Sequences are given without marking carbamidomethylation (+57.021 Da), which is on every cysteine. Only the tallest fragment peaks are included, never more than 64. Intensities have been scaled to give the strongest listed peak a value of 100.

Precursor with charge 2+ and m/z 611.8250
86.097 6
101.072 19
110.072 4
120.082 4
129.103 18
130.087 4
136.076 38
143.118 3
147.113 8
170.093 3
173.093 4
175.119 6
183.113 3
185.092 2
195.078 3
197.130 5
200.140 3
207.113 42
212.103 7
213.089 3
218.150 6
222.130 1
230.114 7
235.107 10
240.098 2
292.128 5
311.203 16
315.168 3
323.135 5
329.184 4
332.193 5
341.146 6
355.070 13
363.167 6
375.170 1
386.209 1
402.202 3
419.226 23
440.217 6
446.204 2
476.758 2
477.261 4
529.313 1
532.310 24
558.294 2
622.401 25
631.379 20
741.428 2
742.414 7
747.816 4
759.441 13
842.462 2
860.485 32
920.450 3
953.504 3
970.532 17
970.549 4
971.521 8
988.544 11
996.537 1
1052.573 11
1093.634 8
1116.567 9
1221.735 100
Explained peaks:
* 147.11 = y(1) +K
* 218.15 = y(2) +A
* 332.19 = y(3) +N
* 419.23 = y(4) +S
* 532.31 = y(5) +L
* 631.38 = y(6) +V
* 759.44 = y(7) +Q
* 860.49 = y(8) +T
* 988.54 = y(9) +Q
* 235.11 = b(2) +AY
* 363.17 = b(3) +Q
* 129.10 = y(1)-H2O
* 130.09 = y(1)-NH3
* 200.14 = y(2)-H2O
* 315.17 = y(3)-NH3
* 402.20 = y(4)-NH3
* 741.43 = y(7)-H2O
* 742.41 = y(7)-NH3
* 970.53 = y(9)-H2O
* 971.52 = y(9)-NH3
* 446.20 = b(4)-H2O
* 207.11 = a(2)
* 212.10 = internal-QT-H2O
* 230.11 = internal-QT
* 292.13 = internal-YQ
* 329.18 = internal-TQV
* 86.10 = imm. L/I
* 101.07 = imm. Q
* 136.08 = imm. Y
Match: AYQTQVLSNAK (99%)
Modifications: none
Precursor error: +0.1 ppm
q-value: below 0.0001
Precursor neutral mass: 1221.635 Da
Stretches of unproven order: A1-Y2

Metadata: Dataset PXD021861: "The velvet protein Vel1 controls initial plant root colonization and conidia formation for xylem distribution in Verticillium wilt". Species: Verticillium dahliae JR2. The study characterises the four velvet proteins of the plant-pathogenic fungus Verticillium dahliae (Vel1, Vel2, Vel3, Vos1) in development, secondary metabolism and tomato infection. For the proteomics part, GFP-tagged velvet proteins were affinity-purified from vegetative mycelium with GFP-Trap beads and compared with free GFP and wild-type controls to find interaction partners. Sample conditions: strain: JR2; material: mycelium; medium: potato dextrose medium; time: 72 h growth; extract: GFP-Trap affinity pull-down. Proteins were cut into peptides with trypsin. Tandem mass spectra were obtained on Q Exactive HF. Fragments with a clear isotope pattern were recalculated as singly charged ions.